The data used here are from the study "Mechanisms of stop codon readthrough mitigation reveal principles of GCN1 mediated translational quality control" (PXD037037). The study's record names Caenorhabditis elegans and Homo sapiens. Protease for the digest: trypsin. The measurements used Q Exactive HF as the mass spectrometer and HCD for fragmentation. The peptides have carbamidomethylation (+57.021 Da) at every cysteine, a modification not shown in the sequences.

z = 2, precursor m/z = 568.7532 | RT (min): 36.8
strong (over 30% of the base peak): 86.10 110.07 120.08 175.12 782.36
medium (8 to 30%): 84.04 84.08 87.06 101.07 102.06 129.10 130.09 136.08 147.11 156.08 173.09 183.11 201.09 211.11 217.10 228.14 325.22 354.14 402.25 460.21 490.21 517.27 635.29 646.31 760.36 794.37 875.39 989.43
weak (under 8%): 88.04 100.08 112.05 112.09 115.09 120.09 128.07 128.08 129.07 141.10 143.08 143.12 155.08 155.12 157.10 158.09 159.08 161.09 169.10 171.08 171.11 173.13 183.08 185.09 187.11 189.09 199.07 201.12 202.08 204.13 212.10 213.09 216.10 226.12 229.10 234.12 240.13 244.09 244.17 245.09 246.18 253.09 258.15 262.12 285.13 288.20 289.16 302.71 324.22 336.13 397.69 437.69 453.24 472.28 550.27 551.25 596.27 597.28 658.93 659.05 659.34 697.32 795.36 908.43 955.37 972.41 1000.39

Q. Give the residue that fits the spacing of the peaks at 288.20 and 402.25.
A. With a residue mass of 114.04, asparagine (N) matches the gap of 114.05.

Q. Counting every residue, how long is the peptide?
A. A total of 9 residues.

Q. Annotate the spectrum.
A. y1 at 175.12, y2 at 288.20, y3 at 402.25, y4 at 517.27, y5 at 646.31, y6 at 760.36, y7 at 875.39, y8 at 989.43, b2 at 262.12, y1-NH3 at 158.09, y8-NH3 at 972.41, b2-NH3 at 245.09, a2 at 234.12, immonium E-H2O at 84.04, immonium L/I at 86.10, immonium N at 87.06, immonium D at 88.04, immonium E at 102.06, immonium R-NH3 at 112.09, immonium F at 120.08

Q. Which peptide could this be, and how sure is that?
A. FNDNEDNLR
Confidence: 0.99

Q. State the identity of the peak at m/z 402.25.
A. m/z 402.25: y3, the last 3 residues (NLR), charge 1+.

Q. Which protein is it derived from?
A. ABC1 atypical kinase-like domain-containing protein (CELE_Y32H12A.7, A0A8S4QBT6, Caenorhabditis elegans), residues 396 to 404.

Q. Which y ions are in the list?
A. y1, y2, y3, y4, y5, y6, y7 and y8.

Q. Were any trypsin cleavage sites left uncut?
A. Zero missed sites.